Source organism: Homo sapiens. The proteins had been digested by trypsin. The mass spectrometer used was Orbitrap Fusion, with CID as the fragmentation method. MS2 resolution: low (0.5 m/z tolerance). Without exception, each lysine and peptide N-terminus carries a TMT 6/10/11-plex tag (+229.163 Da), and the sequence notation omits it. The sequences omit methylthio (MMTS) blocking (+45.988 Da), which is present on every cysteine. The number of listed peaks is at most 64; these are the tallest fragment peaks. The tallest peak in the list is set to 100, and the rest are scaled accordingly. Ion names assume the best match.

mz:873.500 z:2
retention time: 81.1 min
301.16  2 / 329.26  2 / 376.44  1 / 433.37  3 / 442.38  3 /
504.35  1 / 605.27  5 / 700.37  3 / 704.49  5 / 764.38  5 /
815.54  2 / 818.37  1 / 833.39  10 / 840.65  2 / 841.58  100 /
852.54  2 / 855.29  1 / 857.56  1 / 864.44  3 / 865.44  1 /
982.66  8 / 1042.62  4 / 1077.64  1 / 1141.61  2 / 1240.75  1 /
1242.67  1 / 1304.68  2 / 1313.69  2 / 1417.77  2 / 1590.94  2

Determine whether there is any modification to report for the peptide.
Yes (oxidation on M7).

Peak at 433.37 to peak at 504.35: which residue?
For a gap of 70.98, the match is alanine (A), with residue mass 71.04.

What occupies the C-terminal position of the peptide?
That is lysine (K).

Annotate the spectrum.
mz,ion
433.37,y2+ +GK
504.35,y3+ +A
764.38,y5+ +M[+15.9949]L
1042.62,y7+ +YD
1304.68,y9+ +YV
1417.77,y10+ +L
329.26,b1+ +V
442.38,b2+ +L
605.27,b3+ +Y
704.49,b4+ +V
982.66,b6+ +YD
1242.67,b8+ +M[+15.9949]L
1313.69,b9+ +A
700.37,y10-H2O++
864.44,prec-H2O++

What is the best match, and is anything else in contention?
VLYVYDM[+15.9949]LAGK
ID confidence: confident
Also possible: nothing close

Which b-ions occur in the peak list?
b1, b2, b3, b4, b6, b8 and b9.

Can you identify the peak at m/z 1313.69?
The ion b9+ gives the peak at m/z 1313.69; it corresponds to the first 9 residues (VLYVYDMLA), charge 1+.

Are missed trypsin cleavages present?
None were missed.

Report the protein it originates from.
U3 small nucleolar RNA-associated protein 18 homolog (UTP18, Q9Y5J1), residues 319 to 329.